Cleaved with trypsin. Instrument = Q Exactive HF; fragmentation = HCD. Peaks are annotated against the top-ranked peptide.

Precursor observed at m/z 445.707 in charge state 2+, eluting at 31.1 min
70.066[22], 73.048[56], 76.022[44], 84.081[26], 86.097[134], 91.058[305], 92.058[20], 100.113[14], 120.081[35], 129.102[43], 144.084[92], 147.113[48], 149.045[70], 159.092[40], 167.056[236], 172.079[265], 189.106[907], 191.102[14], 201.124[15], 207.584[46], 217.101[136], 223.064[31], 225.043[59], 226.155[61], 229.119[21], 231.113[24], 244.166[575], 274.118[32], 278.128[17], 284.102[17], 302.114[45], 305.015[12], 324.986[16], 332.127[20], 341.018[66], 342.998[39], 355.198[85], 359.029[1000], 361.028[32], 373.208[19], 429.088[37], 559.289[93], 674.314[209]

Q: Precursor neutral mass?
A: 889.399 Da, from (m/z − 1.00728) × 2.

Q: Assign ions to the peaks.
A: 147.113 -> y1 +K | 244.166 -> y2 +P | 373.208 -> y3 +E | 559.289 -> y4 +W | 674.314 -> y5 +D | 217.101 -> b2 +CL | 332.127 -> b3 +D | 129.102 -> y1-H2O | 226.155 -> y2-H2O | 355.198 -> y3-H2O | 76.022 -> a1 | 189.106 -> a2 | 201.124 -> internal-LD-CO | 229.119 -> internal-LD | 274.118 -> internal-DW-CO | 302.114 -> internal-DW | 70.066 -> P immonium | 84.081 -> K-NH3 immonium | 86.097 -> L/I immonium | 159.092 -> W immonium

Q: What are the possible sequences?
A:
1. CLDWEPK	confident

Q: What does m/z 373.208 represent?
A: At m/z 373.208 the ion is y3, which denotes the last 3 residues (EPK), charge 1+.

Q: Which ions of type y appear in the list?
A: y1, y2, y3, y4 and y5.

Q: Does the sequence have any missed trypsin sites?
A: None were missed.